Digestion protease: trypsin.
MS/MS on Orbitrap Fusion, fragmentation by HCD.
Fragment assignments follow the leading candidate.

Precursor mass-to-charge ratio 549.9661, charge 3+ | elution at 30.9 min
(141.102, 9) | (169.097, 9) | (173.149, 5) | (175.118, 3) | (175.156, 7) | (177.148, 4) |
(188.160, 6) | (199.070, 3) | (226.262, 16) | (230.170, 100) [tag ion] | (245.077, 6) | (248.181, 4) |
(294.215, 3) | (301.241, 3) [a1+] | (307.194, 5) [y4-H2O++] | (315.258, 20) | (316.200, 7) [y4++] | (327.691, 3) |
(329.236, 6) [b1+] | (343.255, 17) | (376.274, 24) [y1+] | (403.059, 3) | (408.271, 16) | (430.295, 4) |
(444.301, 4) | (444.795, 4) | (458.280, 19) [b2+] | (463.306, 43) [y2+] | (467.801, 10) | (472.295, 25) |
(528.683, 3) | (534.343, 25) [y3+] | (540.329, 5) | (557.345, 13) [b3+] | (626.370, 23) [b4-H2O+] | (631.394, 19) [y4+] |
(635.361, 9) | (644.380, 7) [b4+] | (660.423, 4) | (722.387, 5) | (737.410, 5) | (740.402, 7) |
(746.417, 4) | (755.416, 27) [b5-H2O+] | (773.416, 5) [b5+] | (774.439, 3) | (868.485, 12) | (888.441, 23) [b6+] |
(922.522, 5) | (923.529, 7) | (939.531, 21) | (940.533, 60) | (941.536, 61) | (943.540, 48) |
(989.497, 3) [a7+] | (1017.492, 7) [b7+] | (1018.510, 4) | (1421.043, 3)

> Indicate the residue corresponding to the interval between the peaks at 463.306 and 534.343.
Between the peaks lies a gap of 71.037, matching alanine (A), for which the residue mass is 71.037.

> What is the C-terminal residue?
It is lysine (K).

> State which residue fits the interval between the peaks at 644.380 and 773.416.
The spacing comes out at 129.036. That corresponds to glutamate (E), residue mass 129.043.

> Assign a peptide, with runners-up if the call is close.
[+229.1629]-VEVSEDEPASK[+229.1629], near certain, 99%